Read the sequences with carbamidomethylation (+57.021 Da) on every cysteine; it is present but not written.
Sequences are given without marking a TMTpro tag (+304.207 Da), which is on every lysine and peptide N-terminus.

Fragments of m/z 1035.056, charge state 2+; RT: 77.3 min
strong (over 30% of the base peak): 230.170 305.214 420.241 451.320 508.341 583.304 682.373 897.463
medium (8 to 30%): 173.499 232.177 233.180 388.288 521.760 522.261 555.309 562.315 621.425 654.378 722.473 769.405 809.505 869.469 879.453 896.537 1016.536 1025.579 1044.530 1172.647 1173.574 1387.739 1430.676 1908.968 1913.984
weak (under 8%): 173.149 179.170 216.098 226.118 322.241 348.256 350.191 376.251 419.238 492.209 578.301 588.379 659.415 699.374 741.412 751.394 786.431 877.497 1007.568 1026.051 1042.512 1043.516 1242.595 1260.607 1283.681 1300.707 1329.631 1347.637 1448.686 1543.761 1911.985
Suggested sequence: DYVSQFESSTLGK
Posterior probability: 99%
PTMs: only the fixed ones | Chemical formula: C80[13C]14H147N17[15N]4O30 | Backbone bonds with an ion: 12 of 12 | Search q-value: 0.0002 | Source protein: Apolipoprotein A-I (Apoa1, P04639) | Protein positions: 51-63 | Organism: Rattus norvegicus | Observed mass: 2068.097 Da | Residues the ladder does not order: none
Fragment annotation: 216.098 (internal SQ), 305.214 (tag ion), 420.241 (b(1)), 451.320 (y(1)), 492.209 (internal SQFE), 508.341 (y(2)), 555.309 (a(2)), 583.304 (b(2)), 621.425 (y(3)), 654.378 (a(3)), 682.373 (b(3)), 722.473 (y(4)), 741.412 (a(4)), 751.394 (b(4)-H2O), 769.405 (b(4)), 809.505 (y(5)), 869.469 (a(5)), 879.453 (b(5)-H2O), 896.537 (y(6)), 897.463 (b(5)), 1007.568 (y(7)-H2O), 1016.536 (a(6)), 1025.579 (y(7)), 1026.051 (prec-H2O(2+)), 1044.530 (b(6)), 1172.647 (y(8)), 1173.574 (b(7)), 1242.595 (b(8)-H2O), 1260.607 (b(8)), 1283.681 (y(9)-NH3), 1300.707 (y(9)), 1329.631 (b(9)-H2O), 1347.637 (b(9)), 1387.739 (y(10)), 1430.676 (b(10)-H2O), 1448.686 (b(10)), 1543.761 (b(11)-H2O)

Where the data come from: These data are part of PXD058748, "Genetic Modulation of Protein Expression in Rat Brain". Sample source (organism): Rattus norvegicus. Experimental condition: material: whole brain. Proteolysis was carried out with trypsin. Acquisition: HCD on Orbitrap Fusion.